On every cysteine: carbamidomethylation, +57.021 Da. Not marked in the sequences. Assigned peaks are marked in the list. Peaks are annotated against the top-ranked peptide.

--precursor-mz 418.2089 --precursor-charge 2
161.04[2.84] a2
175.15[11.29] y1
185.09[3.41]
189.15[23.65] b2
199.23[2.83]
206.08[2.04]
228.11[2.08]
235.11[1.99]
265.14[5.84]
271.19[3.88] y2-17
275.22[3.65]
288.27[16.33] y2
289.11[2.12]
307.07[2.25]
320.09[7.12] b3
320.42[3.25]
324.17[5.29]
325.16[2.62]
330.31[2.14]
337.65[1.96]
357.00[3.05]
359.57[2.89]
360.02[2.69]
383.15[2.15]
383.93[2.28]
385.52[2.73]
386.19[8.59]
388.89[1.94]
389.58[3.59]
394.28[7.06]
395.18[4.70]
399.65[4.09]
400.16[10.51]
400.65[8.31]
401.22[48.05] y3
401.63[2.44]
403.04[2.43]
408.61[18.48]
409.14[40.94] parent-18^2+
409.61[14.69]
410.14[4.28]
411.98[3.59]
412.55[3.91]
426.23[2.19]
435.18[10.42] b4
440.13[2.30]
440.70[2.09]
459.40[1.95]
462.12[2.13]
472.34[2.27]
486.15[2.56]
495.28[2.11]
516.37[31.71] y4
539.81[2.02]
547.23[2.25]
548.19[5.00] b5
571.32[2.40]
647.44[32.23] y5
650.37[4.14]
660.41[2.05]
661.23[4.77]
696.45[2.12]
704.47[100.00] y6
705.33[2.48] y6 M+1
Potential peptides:
1) MGMDLLR (0.99)
Molecular formula: C34H62N10O10S2
Theoretical neutral mass: 834.4092 Da
Mass error: -7.1 ppm
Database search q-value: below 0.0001
Neutral mass: 834.403 Da
Residues whose order the peaks leave open: none

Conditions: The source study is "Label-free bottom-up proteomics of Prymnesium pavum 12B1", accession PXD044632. This sample is of Prymnesium parvum origin. Sample details: strain: 12B1; material: lyophilized cell pellet; extract: tryptic peptides (urea/SDS lysate). Protease for the digest: trypsin. Fragmentation was carried out by CID, with Orbitrap Fusion as the instrument. Fragment tolerance: 0.5 m/z.